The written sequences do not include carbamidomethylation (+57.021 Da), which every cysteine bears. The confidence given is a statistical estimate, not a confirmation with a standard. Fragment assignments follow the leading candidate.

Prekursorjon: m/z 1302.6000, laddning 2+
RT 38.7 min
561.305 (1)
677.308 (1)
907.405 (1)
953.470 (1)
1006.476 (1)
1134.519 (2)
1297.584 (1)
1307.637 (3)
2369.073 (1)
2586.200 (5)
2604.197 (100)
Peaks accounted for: 561.305 (y5); 677.308 (b5); 907.405 (b7); 953.470 (y8); 1006.476 (b8); 1134.519 (b9); 1297.584 (b10); 1307.637 (y11)
Leading candidate: YAQQWTEVQYPQETQYDLTGR (90%)
Modified residues: none
Chemical formula: C116H166N30O39
Calculated monoisotopic mass: 2603.1928 Da
Mass error: -2.8 ppm
Intensity explained: 10%
Bond coverage: 7 of 20
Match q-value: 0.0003
Taxon: Flavobacterium johnsoniae
Measured neutral mass: 2603.185 Da

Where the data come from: The origin of the sample is Flavobacterium johnsoniae. enzyme=trypsin. The experiment used timsTOF Pro as its mass spectrometer.